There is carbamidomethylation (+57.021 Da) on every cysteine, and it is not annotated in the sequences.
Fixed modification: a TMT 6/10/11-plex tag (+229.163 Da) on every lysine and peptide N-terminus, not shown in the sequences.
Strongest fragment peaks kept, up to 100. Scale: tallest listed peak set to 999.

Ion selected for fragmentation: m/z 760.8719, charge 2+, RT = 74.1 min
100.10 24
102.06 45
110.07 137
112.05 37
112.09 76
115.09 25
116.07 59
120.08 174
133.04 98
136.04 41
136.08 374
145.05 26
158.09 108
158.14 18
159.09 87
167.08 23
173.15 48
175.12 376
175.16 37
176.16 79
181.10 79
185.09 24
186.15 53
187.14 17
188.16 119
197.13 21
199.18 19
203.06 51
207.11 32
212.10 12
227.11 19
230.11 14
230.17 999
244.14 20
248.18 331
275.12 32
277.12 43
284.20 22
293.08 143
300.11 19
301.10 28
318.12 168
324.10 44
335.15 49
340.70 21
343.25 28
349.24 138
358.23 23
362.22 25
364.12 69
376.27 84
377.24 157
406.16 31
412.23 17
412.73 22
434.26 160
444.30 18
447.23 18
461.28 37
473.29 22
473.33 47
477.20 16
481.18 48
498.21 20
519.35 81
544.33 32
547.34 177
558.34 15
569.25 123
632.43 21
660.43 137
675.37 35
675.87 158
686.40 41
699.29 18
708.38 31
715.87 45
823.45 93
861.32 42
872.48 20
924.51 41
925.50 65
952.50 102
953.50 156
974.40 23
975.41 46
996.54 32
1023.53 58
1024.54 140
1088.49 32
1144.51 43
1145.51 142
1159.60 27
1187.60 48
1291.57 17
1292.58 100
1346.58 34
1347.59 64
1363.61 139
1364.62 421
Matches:
1) FGLIM[Dioxidation]EAYCR | 0.90
Molecular formula: C64[13C]4H106N15[15N]O19S2
Theoretical neutral mass: 1519.7366 Da
Precursor neutral mass: 1519.729 Da
Identified fragments:
tag ion 230.17
y1 175.12
immonium Y 136.08
b3 547.34
immonium F 120.08
y2-NH3 318.12
b2 434.26
b1 377.24
a1 349.24
b4 660.43
y4 569.25
y1-NH3 158.09
b6 952.50
immonium C(cam) 133.04
b5 823.45
a3 519.35
immonium R-NH3 112.09
int(M[Dioxidation]EA) 364.12
b7 1023.53
y2 335.15
y3-NH3 481.18
immonium E 102.06
y9 1144.51
y6 861.32
a6 924.51
int(IM[Dioxidation]E) 406.16
y7 974.40
int(GLI) 284.20
a4 632.43
y3 498.21
int(GLIM[Dioxidation]) 447.23
int(IM[Dioxidation]EA) 477.20

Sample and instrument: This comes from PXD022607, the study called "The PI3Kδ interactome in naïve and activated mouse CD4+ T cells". Species of origin: Mus musculus. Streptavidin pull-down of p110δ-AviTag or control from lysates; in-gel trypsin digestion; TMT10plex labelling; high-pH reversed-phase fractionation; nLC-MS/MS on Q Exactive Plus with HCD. Sample details: material: CD4+ T cell blasts; extract: streptavidin affinity purification; mixed: p110δ-AviTag vs control pull-down, unstimulated vs TCR-stimulated. Protease: trypsin. The instrument was Q Exactive Plus, and the fragmentation method was HCD.